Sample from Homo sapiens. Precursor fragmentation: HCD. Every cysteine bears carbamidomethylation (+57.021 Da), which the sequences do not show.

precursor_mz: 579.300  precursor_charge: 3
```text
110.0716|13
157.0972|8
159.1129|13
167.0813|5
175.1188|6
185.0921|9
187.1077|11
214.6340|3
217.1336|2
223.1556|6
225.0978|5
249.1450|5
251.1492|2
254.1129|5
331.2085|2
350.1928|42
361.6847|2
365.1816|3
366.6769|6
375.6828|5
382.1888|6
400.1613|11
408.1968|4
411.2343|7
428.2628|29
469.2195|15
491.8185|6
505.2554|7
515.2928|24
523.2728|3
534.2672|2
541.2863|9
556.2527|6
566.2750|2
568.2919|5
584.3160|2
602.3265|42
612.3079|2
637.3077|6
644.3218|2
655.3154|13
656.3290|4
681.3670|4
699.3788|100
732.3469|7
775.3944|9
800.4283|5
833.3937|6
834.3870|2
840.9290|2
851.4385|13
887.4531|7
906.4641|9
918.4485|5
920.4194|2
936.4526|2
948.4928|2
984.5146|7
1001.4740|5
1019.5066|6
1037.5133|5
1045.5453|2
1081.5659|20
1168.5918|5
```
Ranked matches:
1) VSPFHSPPSTPSSPGVR	confident, 99%
Molecular formula: C77H118N22O24
Monoisotopic mass: 1734.8689 Da
Protein: CapZ-interacting protein (RCSD1, Q6JBY9)
Residues: 115-131
Measured neutral mass: 1734.878 Da
Assignments:
m/z 110.07: imm. H
m/z 157.10: internal-GV
m/z 159.11: a2
m/z 167.08: internal-SP-H2O
m/z 175.12: y1
m/z 185.09: internal-SP
m/z 187.11: b2
m/z 214.63: y4 2+
m/z 225.10: internal-HS
m/z 249.15: y5-H2O 2+
m/z 331.21: y3
m/z 350.19: y7 2+
m/z 382.19: internal-PFH
m/z 411.23: y4-NH3
m/z 428.26: y4
m/z 469.22: internal-SPFH
m/z 515.29: y5
m/z 541.29: y11 2+
m/z 566.28: internal-PFHSP
m/z 568.29: b5
m/z 584.32: y6-H2O
m/z 602.33: y6
m/z 637.31: b6-H2O
m/z 644.32: y13-H2O 2+
m/z 655.32: b6
m/z 681.37: y7-H2O
m/z 699.38: y7
m/z 775.39: y15 2+
m/z 800.43: y8
m/z 887.45: y9
m/z 918.45: b9-H2O
m/z 936.45: b9
m/z 984.51: y10
m/z 1019.51: b10-H2O
m/z 1037.51: b10
m/z 1081.57: y11
m/z 1168.59: y12